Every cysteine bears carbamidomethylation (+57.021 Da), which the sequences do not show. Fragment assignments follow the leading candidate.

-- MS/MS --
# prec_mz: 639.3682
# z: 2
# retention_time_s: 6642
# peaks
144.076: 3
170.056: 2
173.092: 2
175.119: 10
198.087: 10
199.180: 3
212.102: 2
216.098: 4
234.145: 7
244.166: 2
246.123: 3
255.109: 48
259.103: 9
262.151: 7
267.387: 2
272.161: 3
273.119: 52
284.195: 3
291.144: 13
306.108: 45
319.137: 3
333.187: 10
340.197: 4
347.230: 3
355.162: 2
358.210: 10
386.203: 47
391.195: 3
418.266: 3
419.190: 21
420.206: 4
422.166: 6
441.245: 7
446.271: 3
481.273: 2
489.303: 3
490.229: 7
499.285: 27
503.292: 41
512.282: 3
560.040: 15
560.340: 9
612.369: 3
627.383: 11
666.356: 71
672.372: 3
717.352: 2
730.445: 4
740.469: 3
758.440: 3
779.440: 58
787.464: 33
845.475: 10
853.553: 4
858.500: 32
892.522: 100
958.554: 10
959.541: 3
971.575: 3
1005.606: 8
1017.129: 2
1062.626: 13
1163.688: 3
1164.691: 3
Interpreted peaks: 175.119 y1, 262.151 y2, 333.187 y3, 446.271 y4, 503.292 y5, 666.356 y6, 779.440 y7, 892.522 y8, 1005.606 y9, 1062.626 y10, 216.098 b2, 273.119 b3, 386.203 b4, 499.285 b5, 612.369 b6, 198.087 b2-H2O, 255.109 b3-H2O, 481.273 b5-H2O, 358.210 a4, 272.161 internal-TGI, 284.195 internal-GIL
Proposed sequence: (+43.01)-ATGILLYGLASR
Match probability: 0.90
PTMs: carbamylation on the N-terminus; Elemental formula: C57H96N16O17; Monoisotopic mass: 1276.7139 Da; Precursor error: +6.2 ppm; Explained intensity: 62%; Backbone bonds with an ion: 10 of 11; Protein match: Glutamine--tRNA ligase (QARS1, P47897); Location: 51-62; Taxon: Homo sapiens; Precursor neutral mass: 1276.722 Da; Order not shown by the fragments: A1-T2

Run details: The sample analysed here came from Homo sapiens. Conditions of this sample: strain: NB4; material: cells; medium: RPMI-1640; method: label-free nanoLC-MS/MS, Q Exactive, Top10 HCD. Proteolysis: trypsin. Fragment ions were generated by HCD.